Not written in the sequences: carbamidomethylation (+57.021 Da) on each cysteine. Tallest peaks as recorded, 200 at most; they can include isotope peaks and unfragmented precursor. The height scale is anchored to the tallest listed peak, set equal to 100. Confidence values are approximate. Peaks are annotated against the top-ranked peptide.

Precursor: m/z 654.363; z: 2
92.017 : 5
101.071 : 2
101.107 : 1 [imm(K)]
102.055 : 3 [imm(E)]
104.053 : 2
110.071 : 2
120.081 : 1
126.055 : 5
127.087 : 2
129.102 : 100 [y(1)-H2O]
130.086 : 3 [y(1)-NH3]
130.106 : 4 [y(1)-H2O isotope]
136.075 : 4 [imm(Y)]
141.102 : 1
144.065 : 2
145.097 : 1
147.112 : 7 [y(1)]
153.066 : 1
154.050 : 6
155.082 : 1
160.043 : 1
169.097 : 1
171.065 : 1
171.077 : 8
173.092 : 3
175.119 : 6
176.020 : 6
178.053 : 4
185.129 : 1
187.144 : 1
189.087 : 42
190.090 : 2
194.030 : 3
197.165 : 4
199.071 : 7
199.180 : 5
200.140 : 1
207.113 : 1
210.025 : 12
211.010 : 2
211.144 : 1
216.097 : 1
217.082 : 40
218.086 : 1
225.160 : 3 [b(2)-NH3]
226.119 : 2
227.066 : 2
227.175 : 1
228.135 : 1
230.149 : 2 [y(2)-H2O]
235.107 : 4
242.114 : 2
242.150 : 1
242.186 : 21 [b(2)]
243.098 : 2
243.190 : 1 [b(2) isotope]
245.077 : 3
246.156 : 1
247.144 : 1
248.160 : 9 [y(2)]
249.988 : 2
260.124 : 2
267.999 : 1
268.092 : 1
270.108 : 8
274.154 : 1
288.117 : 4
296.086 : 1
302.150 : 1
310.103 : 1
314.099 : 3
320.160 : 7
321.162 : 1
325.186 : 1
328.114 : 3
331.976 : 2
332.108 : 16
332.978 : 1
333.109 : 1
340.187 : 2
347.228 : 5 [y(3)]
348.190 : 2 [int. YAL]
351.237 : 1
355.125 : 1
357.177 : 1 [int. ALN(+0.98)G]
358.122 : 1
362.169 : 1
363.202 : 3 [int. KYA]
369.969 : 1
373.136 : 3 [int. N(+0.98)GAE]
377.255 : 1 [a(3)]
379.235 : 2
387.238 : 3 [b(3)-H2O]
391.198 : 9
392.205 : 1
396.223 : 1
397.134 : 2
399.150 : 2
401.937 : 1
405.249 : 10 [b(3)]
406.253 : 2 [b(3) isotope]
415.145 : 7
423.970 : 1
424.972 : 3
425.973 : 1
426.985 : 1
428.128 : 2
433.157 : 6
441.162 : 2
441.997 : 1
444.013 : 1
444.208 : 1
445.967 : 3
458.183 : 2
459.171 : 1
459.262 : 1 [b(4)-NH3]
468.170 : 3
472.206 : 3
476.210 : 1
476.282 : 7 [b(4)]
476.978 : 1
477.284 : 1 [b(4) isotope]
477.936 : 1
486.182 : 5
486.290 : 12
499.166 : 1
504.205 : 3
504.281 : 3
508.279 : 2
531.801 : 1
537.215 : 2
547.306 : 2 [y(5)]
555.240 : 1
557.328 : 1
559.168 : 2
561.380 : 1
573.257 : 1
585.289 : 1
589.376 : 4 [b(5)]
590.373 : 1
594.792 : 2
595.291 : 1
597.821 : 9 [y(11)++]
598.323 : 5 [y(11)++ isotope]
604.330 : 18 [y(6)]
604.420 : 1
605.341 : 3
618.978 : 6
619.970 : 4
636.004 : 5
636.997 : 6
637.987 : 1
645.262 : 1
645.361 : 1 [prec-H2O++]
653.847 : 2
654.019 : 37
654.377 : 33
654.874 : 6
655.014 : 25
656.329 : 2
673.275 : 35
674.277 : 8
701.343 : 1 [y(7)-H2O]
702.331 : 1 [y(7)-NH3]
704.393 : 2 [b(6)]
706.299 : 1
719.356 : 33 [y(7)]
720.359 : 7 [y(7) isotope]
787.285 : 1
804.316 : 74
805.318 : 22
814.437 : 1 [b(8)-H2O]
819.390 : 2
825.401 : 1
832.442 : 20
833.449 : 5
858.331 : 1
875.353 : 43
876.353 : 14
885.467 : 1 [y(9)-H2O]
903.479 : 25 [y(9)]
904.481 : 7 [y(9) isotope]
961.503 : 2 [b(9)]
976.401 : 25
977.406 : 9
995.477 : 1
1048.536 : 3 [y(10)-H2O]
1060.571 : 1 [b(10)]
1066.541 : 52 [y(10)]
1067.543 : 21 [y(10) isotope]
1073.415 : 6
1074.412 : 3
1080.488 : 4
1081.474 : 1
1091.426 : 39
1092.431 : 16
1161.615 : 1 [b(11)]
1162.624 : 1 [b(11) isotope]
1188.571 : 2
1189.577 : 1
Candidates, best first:
1) LKYALN(+0.98)GAEVTK: 99%
PTMs: deamidation on N6; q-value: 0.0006; Protein's organism: Drosophila melanogaster; Neutral mass: 1306.711 Da; Residues whose order the peaks leave open: A8-E9

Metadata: Sample source (organism): Drosophila melanogaster. Sample details: material: whole larvae lysate; extract: anti-Myc immunoprecipitation. Protein digestion was performed with trypsin. MS/MS acquired on Q Exactive.